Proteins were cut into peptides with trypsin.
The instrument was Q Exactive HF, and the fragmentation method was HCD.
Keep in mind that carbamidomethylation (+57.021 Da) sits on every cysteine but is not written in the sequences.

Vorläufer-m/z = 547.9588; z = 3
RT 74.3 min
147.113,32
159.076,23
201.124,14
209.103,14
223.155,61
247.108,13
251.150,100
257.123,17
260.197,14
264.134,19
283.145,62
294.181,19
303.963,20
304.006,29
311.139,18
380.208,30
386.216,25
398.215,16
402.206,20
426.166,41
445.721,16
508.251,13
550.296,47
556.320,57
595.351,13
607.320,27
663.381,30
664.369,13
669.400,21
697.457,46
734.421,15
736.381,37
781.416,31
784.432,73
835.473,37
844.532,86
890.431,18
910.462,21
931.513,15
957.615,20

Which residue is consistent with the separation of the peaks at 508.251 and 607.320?
gap=99.069; residue=valine (V); residue mass=99.068

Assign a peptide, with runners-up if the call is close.
AHGLEVEATALGQAFK
ID confidence: 0.99

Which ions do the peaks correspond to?
y5 550.296; y8 835.473; y1 147.113; y6 663.381; b6 607.320; y2 294.181; b9-H2O 890.431; int(GQA) 257.123; b9-H2O++ 445.721; y7 734.421; b2 209.103; b5 508.251
Further peaks fit a co-eluting peptide: YFDLGLPNR/2 at m/z 547.78, with b2 311.139; y3 386.216; b3 426.166; y5 556.320; y6 669.400; y7 784.432